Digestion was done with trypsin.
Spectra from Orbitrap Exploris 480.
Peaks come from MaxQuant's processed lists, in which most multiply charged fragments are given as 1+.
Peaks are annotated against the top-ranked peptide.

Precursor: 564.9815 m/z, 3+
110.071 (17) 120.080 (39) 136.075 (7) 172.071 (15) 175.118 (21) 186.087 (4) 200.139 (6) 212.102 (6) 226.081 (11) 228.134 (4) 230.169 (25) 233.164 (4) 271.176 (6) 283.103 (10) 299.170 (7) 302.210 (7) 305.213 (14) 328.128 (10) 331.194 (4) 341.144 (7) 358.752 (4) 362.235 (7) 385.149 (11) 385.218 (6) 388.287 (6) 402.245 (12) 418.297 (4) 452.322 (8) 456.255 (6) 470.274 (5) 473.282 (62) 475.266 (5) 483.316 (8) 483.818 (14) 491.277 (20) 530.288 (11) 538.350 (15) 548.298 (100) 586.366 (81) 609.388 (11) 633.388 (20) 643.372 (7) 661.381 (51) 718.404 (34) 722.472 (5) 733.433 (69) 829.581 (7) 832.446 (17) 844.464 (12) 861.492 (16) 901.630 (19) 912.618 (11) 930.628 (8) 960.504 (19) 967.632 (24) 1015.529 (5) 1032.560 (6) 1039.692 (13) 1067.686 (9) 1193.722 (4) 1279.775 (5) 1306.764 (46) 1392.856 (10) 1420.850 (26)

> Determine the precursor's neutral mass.
1691.923 Da, found by subtracting 1.00728 from the m/z and multiplying the difference by 3.

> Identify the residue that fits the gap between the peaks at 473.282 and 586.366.
The two peaks differ by 113.084; this matches leucine or isoleucine (L/I), residue mass 113.084.

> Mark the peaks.
120.080 is imm(F), 172.071 is internal GN, 175.118 is y1, 186.087 is internal AN, 200.139 is internal NI-CO, 228.134 is internal NI, 271.176 is y2-NH3, 299.170 is internal LAN, 305.213 is tag ion, 362.235 is b1, 385.218 is y3-NH3, 402.245 is y3, 456.255 is y4-NH3, 473.282 is y4, 491.277 is b2, 530.288 is b3-H2O, 548.298 is b3, 586.366 is y5, 633.388 is a4, 643.372 is b4-H2O, 661.381 is b4, 718.404 is b5, 733.433 is y6, 832.446 is b6, 844.464 is y7-NH3, 861.492 is y7, 960.504 is b7, 1015.529 is y9-NH3, 1032.560 is y9

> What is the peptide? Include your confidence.
[+304.2071]-GEGLGNQFLANIR - 99%

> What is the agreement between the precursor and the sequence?
-3.1 ppm, based on a calculated m/z of 564.9833.

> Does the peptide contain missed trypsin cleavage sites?
None present.